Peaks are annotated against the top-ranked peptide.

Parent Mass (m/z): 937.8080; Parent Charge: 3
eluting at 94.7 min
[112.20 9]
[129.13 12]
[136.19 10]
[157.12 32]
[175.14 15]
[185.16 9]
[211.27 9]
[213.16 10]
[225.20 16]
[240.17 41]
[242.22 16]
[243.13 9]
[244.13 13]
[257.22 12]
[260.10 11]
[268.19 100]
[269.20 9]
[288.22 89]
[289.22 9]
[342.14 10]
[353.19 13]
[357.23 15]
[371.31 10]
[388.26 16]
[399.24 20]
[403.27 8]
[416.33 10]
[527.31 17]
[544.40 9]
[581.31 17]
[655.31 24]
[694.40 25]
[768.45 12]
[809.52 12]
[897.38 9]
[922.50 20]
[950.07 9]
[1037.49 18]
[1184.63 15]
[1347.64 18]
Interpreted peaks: 175.14 (y1+ +R) | 288.22 (y2+ +I) | 403.27 (y3+ +D) | 694.40 (y5+ +KY) | 809.52 (y6+ +D) | 922.50 (y7+ +L) | 1037.49 (y8+ +D) | 1184.63 (y9+ +F) | 1347.64 (y10+ +Y) | 268.19 (b2+ +[+26.0157]-LQ) | 399.24 (b3+ +M) | 527.31 (b4+ +Q) | 655.31 (b5+ +Q) | 768.45 (b6+ +L) | 157.12 (y1-H2O+) | 112.20 (a1+) | 240.17 (a2+) | 371.31 (a3+) | 136.19 (immonium Y)
Call: [+26.0157]-LQMQQLQQNNIVYFDLDKYDIR
Reliability: strong
Modified residues: an acetaldehyde adduct on the N-terminus
Theoretical neutral mass: 2810.4061 Da
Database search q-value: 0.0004
Observed mass: 2810.402 Da
Residues the ladder does not order: L1-Q2, Q7-V12, K18-Y19

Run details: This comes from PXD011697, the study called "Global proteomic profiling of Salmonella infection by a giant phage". The sample: organism: Salmonella enterica serovar Typhimurium; material: cells; medium: M9CA medium with glucose. Digest: trypsin. The instrument used was Orbitrap Fusion Lumos. Expect fragment mass errors of up to 0.5 m/z.